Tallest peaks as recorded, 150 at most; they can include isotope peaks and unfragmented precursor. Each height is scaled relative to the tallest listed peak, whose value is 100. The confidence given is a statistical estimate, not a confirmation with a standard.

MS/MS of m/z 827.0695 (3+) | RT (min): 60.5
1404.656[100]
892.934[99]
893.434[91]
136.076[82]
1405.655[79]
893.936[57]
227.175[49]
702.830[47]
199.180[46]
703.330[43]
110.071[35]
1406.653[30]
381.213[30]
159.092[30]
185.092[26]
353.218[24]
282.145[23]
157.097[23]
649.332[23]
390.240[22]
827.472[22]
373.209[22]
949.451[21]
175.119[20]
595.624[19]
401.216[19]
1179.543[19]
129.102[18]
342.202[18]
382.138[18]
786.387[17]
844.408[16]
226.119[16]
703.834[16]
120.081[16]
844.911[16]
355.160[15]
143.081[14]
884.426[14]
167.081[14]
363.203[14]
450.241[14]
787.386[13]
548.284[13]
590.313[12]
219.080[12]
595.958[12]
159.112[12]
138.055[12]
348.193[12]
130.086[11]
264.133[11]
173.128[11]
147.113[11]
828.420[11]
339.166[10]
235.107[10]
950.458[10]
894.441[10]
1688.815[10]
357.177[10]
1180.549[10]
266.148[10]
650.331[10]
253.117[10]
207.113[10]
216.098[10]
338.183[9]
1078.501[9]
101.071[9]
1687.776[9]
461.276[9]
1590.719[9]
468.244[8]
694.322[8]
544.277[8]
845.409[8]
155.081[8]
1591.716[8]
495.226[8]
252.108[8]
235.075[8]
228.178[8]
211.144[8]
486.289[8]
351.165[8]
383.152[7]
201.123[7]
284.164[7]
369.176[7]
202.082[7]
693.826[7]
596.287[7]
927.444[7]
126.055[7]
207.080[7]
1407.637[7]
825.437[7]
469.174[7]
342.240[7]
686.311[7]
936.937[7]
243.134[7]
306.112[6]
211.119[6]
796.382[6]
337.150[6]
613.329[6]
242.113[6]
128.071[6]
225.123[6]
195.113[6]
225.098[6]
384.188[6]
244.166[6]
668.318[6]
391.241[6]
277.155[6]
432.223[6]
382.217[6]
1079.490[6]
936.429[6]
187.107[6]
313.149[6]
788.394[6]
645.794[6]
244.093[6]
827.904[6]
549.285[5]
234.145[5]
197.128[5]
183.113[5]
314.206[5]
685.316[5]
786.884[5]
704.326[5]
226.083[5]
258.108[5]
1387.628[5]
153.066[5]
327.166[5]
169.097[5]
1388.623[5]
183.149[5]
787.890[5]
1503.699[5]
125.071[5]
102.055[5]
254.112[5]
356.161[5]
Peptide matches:
  LLYAM[Oxidation]SPPSVPQTEYHTFPER (very high)
PTMs: oxidation on M5; Calculated mass: 2478.1889 Da; Matched intensity: 67%; Observed mass: 2478.187 Da
Marked peaks:
* 1404.656 = y11
* 892.934 = y15++
* 893.434 = y15++ isotope
* 136.076 = immonium Y
* 1405.655 = y11 isotope
* 893.936 = y15++ 2nd isotope
* 227.175 = b2
* 702.830 = y11++
* 199.180 = a2
* 703.330 = y11++ isotope
* 110.071 = immonium H
* 1406.653 = y11 2nd isotope
* 381.213 = int PPSV
* 185.092 = int SP
* 282.145 = int SPP
* 157.097 = int SP-CO
* 649.332 = y5
* 390.240 = b3
* 949.451 = y7
* 175.119 = y1
* 401.216 = y3
* 1179.543 = y9
* 786.387 = y6
* 844.408 = y14++
* 226.119 = int PQ
* 703.834 = y11++ 2nd isotope
* 120.081 = immonium F
* 844.911 = y14++ isotope
* 884.426 = y15-NH3++
* 167.081 = int SP-H2O
* 787.386 = y6 isotope
* 548.284 = y4
* 219.080 = int AM[Oxidation]
* 159.112 = int SV-CO
* 348.193 = int LYA
* 264.133 = int SPP-H2O
* 235.107 = int YA
* 950.458 = y7 isotope
* 894.441 = y15++ 3rd isotope
* 1180.549 = y9 isotope
* 650.331 = y5 isotope
* 207.113 = int YA-CO
* 1078.501 = y8
* 101.071 = immonium Q
* 461.276 = b4
* 694.322 = y11-NH3++
* 845.409 = y14++ 2nd isotope
* 495.226 = int LYAM[Oxidation]
* 235.075 = int M[Oxidation]S
* 228.178 = b2 isotope
* 369.176 = int SPPS
* 693.826 = y11-H2O++
* 927.444 = y16-H2O++
* 207.080 = int M[Oxidation]S-CO
* 469.174 = int YAM[Oxidation]S
* 306.112 = int AM[Oxidation]S
* 195.113 = int PP
* 384.188 = y3-NH3
* 391.241 = b3 isotope
* 277.155 = int LY
* 382.217 = int PPSV isotope
* 187.107 = int SV
* 788.394 = y6 2nd isotope
* 645.794 = y10-NH3++
* 549.285 = y4 isotope
* 197.128 = int VP
* 1387.628 = y11-NH3
* 327.166 = int PQT
* 169.097 = int SV-H2O
* 1388.623 = y11-NH3 isotope
* 102.055 = immonium E

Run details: Biological source: Drosophila melanogaster. Digestion of the proteins employed trypsin. Acquisition details: instrument Q Exactive, fragmentation HCD.